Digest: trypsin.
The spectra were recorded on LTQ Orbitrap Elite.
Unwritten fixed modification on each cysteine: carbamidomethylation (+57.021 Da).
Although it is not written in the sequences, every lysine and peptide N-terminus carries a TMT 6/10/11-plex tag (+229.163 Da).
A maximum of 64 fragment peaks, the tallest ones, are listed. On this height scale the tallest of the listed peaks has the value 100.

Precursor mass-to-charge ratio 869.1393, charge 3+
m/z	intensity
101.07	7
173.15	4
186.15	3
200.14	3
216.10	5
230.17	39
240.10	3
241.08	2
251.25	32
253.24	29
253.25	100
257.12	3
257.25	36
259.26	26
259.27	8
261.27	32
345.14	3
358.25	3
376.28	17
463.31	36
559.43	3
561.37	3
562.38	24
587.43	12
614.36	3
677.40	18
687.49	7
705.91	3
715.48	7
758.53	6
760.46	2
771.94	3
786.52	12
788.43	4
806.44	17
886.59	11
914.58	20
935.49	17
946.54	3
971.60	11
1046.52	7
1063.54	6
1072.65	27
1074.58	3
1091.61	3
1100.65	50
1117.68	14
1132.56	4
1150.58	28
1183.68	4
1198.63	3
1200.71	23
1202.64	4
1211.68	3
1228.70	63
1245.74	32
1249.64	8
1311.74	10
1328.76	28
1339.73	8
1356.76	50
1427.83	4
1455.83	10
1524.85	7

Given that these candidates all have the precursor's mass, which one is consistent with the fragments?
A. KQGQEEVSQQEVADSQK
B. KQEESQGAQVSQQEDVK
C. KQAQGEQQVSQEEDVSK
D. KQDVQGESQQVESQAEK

(C)
Matched b and y ions per candidate: 4 for A, 4 for B, 20 for C and 4 for D.

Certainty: almost certain, 99%
Interpreted peaks: 1228.70 b7; 1100.65 b6; 1356.76 b8; 230.17 intact tag; 463.31 y2; 1328.76 a8; 1150.58 y8; 1072.65 a6; 562.38 y3; 1200.71 a7; 914.58 b4; 677.40 y4; 935.49 y6; 806.44 y5; 376.28 y1; 786.52 b3; 587.43 b1; 971.60 b5; 886.59 a4; 1455.83 b9; 1249.64 y9; 1339.73 b8-NH3; 1524.85 b10-H2O; 101.07 Imm-Q; 715.48 b2; 687.49 a2; 1046.52 y7-NH3; 758.53 a3; 1063.54 y7; 216.10 SQ internal; 1427.83 a9; 1132.56 y8-H2O; 788.43 y5-H2O; 1211.68 b7-NH3; 345.14 SQE internal; 559.43 a1; 771.94 b10++; 257.12 QQ internal; 358.25 b2++